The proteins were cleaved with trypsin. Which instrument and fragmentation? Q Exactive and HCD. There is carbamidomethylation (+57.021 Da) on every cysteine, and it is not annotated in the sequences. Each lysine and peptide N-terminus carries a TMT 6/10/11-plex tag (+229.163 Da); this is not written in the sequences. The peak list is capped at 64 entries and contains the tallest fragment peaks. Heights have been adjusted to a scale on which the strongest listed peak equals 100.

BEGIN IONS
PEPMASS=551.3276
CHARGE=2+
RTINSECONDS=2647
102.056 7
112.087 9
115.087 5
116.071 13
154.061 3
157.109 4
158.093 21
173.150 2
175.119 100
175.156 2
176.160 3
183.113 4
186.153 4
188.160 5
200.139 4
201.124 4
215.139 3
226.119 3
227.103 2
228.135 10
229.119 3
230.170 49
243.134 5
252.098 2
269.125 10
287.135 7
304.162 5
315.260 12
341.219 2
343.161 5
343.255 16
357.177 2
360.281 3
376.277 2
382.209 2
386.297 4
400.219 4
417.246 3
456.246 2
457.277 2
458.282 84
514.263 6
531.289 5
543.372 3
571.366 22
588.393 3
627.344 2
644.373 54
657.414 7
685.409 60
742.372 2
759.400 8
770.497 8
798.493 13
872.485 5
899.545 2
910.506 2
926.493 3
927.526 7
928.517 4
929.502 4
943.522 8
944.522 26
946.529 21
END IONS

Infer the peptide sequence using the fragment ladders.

The precursor's neutral mass is 1100.641 Da, given m/z 551.3276 and charge 2+.

y ladder, read from the C-terminal end, beginning with water plus a proton (19.018):
y1 175.119: +156.101 = R
y2 304.162: +129.043 = E
y3 417.246: +113.084 = L/I
y4 531.289: +114.043 = N
y5 644.373: +113.084 = L/I
y6 759.400: +115.027 = D
Mass difference, last y ion to MH+: 342.25 = L/I with the terminal +229.16

From the N-terminus, the b series, with one proton (1.007) as its origin:
b1 343.255: +342.248 = L/I with the terminal +229.16
b2 458.282: +115.027 = D
b3 571.366: +113.084 = L/I
b4 685.409: +114.043 = N
b5 798.493: +113.084 = L/I
Subtracting water and the last b ion from MH+: 285.14 = a gap, perhaps E + R, or V + W

The matching peptide is LDINLER; 1100.639 Da is its calculated mass. These steps cannot tell L from I.

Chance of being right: 0.99
Fragment ions:
y1 175.119
y2 304.162
y3 417.246
y4 531.289
y5 644.373
y6 759.400
b1 343.255
b2 458.282
b3 571.366
b4 685.409
b5 798.493
y1-H2O 157.109
y1-NH3 158.093
y2-NH3 287.135
y3-NH3 400.219
y4-NH3 514.263
y5-NH3 627.344
y6-NH3 742.372
b6-NH3 910.506
a1 315.260
a3 543.372
a4 657.414
a5 770.497
internal-IN-CO 200.139
internal-DI-CO 201.124
internal-LE-CO 215.139
internal-IN 228.135
internal-DI 229.119
internal-LE 243.134
internal-INL 341.219
internal-DIN 343.161
internal-NLE 357.177
internal-DINL 456.246
immonium E 102.056
immonium R-NH3 112.087
cleaved tag 230.170